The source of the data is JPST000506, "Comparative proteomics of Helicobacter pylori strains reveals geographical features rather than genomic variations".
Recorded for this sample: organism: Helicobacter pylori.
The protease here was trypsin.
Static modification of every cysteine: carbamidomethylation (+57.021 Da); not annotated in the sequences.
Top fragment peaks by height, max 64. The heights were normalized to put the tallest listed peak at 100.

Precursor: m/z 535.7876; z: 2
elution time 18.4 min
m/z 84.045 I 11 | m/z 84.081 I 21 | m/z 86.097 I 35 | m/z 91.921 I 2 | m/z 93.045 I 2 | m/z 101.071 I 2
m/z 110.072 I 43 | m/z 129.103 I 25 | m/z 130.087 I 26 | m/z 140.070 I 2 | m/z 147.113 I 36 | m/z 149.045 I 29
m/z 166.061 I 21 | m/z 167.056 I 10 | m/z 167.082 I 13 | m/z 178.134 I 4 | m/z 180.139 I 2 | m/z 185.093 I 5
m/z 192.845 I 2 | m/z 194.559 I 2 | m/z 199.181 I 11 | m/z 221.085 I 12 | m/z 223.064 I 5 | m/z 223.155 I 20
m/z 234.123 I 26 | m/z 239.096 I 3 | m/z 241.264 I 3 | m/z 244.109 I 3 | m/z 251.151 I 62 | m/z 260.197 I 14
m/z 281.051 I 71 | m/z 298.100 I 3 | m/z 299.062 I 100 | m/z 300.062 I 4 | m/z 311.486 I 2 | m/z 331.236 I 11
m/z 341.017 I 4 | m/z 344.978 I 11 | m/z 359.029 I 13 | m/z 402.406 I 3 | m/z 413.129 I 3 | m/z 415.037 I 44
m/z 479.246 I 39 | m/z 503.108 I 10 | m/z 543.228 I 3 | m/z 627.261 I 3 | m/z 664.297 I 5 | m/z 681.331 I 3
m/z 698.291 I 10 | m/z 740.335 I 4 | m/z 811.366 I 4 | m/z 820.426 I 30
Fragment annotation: 147.113 y1+ +K | 260.197 y2+ +L | 331.236 y3+ +A | 820.426 y7+ | 479.246 y8++ +H | 251.151 b2+ +LH | 627.261 b5+ +CDT | 740.335 b6+ +L | 129.103 y1-H2O+ | 130.087 y1-NH3+ | 223.155 a2+ | 84.081 imm K-NH3 | 86.097 imm L/I | 110.072 imm H
Ranking:
1. LHCDTLALK 99%
Modified residues: only the fixed ones | Formula: C46H79N13O14S | Matched intensity: 44% | Cleavages seen: 6 of 8